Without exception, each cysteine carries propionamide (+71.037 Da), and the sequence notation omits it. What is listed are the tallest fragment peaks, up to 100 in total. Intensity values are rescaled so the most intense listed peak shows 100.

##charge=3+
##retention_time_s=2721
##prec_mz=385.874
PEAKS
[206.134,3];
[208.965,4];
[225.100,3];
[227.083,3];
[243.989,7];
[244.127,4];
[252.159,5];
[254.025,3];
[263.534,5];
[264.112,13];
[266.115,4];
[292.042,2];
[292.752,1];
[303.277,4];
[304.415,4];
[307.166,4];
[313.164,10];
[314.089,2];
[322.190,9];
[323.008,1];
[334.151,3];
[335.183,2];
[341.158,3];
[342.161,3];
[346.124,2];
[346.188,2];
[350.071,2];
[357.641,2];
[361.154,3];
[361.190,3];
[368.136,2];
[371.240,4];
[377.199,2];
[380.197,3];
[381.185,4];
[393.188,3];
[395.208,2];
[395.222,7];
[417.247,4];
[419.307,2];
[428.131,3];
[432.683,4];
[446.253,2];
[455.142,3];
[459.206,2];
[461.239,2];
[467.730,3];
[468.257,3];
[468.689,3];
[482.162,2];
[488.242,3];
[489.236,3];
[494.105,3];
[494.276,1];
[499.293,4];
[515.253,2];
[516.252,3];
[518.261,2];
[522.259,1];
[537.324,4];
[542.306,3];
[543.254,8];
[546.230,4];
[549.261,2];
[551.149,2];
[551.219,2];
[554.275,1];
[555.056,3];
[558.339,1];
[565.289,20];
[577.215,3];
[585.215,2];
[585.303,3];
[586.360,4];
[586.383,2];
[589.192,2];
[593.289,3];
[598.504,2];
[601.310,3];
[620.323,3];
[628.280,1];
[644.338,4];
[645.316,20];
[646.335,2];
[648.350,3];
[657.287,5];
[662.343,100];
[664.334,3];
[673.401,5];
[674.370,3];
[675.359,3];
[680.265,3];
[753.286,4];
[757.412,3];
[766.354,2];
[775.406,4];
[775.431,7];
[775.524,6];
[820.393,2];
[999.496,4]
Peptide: VGSHIPGWFR (very strong, 99%)
PTMs: none
Explained intensity: 39%
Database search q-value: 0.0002
From protein: Membrane-associated phosphatidylinositol transfer protein 1 (PITPNM1, O00562)
Protein's organism: Homo sapiens
Precursor neutral mass: 1154.600 Da
Cleavage: one end was not made by the enzyme
Peak assignments: b3 244.127, y2 322.190, prec-NH3^3 380.197, b4 381.185, int. GSHI 395.208, b5 494.276, y4 565.289, y5-NH3 645.316, b7 648.350, y5 662.343, y6 775.431, y8 999.496

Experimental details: The sample was sourced from Homo sapiens. Sample conditions: material: cerebral cortex; clinical group: chronic traumatic encephalopathy; extract: sarkosyl-insoluble fraction. Digested with trypsin. Run on timsTOF Pro.